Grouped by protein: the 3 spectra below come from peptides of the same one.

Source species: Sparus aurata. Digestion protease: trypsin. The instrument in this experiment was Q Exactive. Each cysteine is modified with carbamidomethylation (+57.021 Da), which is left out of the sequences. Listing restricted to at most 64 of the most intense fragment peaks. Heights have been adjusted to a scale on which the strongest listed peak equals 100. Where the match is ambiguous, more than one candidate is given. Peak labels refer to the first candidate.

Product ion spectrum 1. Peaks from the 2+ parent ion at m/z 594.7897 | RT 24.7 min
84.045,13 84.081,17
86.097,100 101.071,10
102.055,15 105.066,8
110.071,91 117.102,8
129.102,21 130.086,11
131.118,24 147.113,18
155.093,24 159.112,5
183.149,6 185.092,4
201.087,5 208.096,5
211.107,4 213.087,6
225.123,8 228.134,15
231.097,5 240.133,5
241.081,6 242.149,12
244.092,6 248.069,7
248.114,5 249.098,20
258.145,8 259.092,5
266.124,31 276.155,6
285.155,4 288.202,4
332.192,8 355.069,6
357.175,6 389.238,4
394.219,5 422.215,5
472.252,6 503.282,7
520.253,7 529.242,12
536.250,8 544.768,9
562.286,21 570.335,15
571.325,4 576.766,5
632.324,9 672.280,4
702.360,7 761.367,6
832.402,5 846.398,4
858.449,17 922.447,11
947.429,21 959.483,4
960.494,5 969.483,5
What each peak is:
  147.113 y1 +K
  276.155 y2 +E
  389.238 y3 +L
  503.282 y4 +N
  632.324 y5 +E
  761.367 y6 +E
  832.402 y7 +A
  947.429 y8 +D
  242.149 b2 +IQ
  357.175 b3 +D
  129.102 y1-H2O
  130.086 y1-NH3
  258.145 y2-H2O
  529.242 y9-H2O++
  225.123 b2-NH3
  84.045 immonium E-H2O
  84.081 immonium K-NH3
  86.097 immonium L/I
  101.071 immonium Q
  102.055 immonium E
Call: IQDAEENLEK (prob. 0.99)

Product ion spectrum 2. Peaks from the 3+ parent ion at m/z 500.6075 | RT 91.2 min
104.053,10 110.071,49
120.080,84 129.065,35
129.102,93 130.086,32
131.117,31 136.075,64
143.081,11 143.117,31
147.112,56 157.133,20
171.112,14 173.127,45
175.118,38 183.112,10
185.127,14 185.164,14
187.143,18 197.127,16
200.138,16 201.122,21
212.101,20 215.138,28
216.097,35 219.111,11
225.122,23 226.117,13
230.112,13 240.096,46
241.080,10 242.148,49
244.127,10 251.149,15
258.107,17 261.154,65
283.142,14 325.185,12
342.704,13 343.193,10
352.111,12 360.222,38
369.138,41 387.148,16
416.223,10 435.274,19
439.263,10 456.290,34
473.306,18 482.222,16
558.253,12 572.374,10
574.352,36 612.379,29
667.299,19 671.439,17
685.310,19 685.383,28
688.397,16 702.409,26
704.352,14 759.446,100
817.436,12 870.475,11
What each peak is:
  147.112 y1 +K
  261.154 y2 +N
  360.222 y3 +V
  473.306 y4 +L
  574.352 y5 +T
  702.409 y6 +Q
  258.107 b2 +EQ
  387.148 b3 +E
  685.310 b6 +LQG
  129.102 y1-H2O
  130.086 y1-NH3
  244.127 y2-NH3
  343.193 y3-NH3
  685.383 y6-NH3
  342.704 y6-H2O++
  240.096 b2-H2O
  241.080 b2-NH3
  369.138 b3-H2O
  482.222 b4-H2O
  667.299 b6-H2O
  230.112 a2
Call: EQELQGLQTLVNK (prob. 0.99)

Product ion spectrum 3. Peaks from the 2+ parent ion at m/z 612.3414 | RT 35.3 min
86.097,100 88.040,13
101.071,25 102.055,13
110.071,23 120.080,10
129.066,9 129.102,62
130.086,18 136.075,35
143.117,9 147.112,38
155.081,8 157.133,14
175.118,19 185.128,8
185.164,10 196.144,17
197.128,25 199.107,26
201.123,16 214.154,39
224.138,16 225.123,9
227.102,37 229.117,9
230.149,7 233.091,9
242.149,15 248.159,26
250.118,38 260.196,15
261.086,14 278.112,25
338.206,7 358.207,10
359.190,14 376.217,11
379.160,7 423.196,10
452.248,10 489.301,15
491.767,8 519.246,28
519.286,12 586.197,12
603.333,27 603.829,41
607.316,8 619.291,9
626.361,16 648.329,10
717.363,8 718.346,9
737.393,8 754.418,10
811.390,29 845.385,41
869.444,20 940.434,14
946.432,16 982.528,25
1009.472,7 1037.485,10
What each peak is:
  147.112 y1 +K
  248.159 y2 +T
  376.217 y3 +Q
  489.301 y4 +L
  626.361 y5 +H
  754.418 y6 +Q
  869.444 y7 +D
  982.528 y8 +L
  491.767 y8++
  242.149 b2 +QL
  129.102 y1-H2O
  130.086 y1-NH3
  230.149 y2-H2O
  358.207 y3-H2O
  359.190 y3-NH3
  737.393 y6-NH3
  224.138 b2-H2O
  225.123 b2-NH3
  338.206 b3-NH3
  452.248 b4-H2O
  717.363 b6-H2O
  718.346 b6-NH3
  101.071 a1
  214.154 a2
  603.333 precursor-H2O++
  603.829 precursor-NH3++
  201.123 int(LD-CO)
  229.117 int(LD)
  86.097 immonium L/I
  88.040 immonium D
  110.071 immonium H
Call: QLLDQHLQTK (prob. 0.99)

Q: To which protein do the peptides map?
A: Myosin tail domain-containing protein (LOC115593208, A0A671VLB5).

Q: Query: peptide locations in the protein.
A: IQDAEENLEK (698-707), EQELQGLQTLVNK (793-805), QLLDQHLQTK (1047-1056).

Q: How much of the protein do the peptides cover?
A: Residues covered: 33; residues in the protein: 1095; coverage: 3%.